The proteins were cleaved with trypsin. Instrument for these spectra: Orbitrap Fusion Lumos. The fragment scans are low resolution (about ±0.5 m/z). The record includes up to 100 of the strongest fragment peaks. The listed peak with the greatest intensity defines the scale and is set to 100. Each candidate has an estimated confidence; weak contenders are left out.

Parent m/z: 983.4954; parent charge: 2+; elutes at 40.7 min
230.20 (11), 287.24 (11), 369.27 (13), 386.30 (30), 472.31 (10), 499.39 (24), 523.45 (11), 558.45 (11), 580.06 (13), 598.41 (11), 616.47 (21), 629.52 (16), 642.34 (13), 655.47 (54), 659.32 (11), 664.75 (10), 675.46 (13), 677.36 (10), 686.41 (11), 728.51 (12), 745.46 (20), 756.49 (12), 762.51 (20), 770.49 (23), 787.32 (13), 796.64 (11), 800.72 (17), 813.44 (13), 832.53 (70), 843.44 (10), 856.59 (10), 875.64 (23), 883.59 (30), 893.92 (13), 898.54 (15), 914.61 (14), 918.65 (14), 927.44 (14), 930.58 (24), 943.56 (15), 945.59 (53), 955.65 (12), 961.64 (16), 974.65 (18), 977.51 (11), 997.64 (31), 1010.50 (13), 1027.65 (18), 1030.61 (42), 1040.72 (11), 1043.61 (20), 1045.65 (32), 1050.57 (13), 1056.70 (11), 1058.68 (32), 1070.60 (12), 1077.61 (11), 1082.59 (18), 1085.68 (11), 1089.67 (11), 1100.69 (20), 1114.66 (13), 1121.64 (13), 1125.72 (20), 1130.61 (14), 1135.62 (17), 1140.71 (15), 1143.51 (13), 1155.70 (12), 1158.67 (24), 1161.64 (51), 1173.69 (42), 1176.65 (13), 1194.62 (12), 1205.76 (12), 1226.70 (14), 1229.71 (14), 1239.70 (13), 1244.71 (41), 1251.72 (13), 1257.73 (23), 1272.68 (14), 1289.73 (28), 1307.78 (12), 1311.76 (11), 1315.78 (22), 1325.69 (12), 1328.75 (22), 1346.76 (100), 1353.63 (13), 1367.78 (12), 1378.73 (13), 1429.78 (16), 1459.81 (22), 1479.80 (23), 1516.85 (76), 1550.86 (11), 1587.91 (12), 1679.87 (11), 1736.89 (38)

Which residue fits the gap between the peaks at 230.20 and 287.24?
With a residue mass of 57.02, glycine (G) matches the gap of 57.04.

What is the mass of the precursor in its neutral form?
1964.976 Da, obtained as 2 × (m/z − 1.00728).

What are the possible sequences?
TQGYGLGQMFLDGVLPNR - 0.99

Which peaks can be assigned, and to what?
y3 (386.30), y4 (499.39), y5 (598.41), y6 (655.47), y7 (770.49), y8 (883.59), y9 (1030.61), y10 (1161.64), y11 (1289.73), y12 (1346.76), y13 (1459.81), y14 (1516.85), y15 (1679.87), y16 (1736.89), b2 (230.20), b3 (287.24), b7 (677.36), b12 (1311.76), y3-NH3 (369.27), y11-NH3 (1272.68), y12-H2O (1328.75), b7-H2O (659.32), precursor-H2O^2 (974.65)

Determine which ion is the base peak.
For m/z 1346.76, the assignment is y12: the last 12 residues (GQMFLDGVLPNR), charge 1+.

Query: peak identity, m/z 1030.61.
m/z 1030.61: y9, the last 9 residues (FLDGVLPNR), charge 1+.